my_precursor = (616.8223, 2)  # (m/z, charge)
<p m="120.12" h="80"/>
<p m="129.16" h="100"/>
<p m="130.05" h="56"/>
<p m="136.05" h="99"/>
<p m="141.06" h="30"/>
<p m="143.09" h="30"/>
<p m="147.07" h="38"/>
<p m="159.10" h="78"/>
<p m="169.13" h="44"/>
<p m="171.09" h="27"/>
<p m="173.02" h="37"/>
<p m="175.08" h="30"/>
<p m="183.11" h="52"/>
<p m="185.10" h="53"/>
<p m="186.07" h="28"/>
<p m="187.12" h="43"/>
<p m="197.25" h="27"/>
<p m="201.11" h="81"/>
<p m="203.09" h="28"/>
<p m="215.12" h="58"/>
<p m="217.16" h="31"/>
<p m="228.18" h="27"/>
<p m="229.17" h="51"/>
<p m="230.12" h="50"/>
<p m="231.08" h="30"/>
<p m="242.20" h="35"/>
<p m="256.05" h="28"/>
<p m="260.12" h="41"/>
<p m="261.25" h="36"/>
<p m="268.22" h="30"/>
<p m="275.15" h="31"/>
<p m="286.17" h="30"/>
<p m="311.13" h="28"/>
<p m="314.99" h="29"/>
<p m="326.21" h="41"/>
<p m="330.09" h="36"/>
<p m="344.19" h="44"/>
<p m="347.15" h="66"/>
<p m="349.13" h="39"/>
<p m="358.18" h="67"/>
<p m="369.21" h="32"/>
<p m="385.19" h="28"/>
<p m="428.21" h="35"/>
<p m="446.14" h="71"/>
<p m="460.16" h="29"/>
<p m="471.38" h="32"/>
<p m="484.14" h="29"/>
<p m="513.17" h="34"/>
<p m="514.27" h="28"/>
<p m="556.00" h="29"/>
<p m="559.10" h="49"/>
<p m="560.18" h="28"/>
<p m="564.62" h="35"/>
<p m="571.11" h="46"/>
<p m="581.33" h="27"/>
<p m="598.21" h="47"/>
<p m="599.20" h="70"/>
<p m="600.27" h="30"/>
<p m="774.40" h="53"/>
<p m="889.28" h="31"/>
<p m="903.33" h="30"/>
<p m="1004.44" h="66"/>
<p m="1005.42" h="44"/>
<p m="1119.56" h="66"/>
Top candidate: LDN(deam)DSQIVSLK
Estimated confidence: secure
Not ruled out: none
Modifications: deamidation on N3 | Calculated mass: 1231.6296 Da | Precursor mass error: +0.4 ppm | Matched intensity: 27% | Observed mass: 1231.630 Da | Residues the ladder does not order: S5-Q6
Matched peaks:
147.07	y1+ +K
260.12	y2+ +L
347.15	y3+ +S
446.14	y4+ +V
559.10	y5+ +I
774.40	y7+ +SQ
889.28	y8+ +D
1004.44	y9+ +N(deam)
1119.56	y10+ +D
229.17	b2+ +LD
242.20	y2-H2O+
201.11	a2+
344.19	b3+ or y6++
1005.42	y9+ iso1

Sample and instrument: The sample originates from Plasmodium berghei anka. Conditions of this sample: strain: ANKA. Low-resolution MS/MS; allow 0.5 m/z on fragment masses.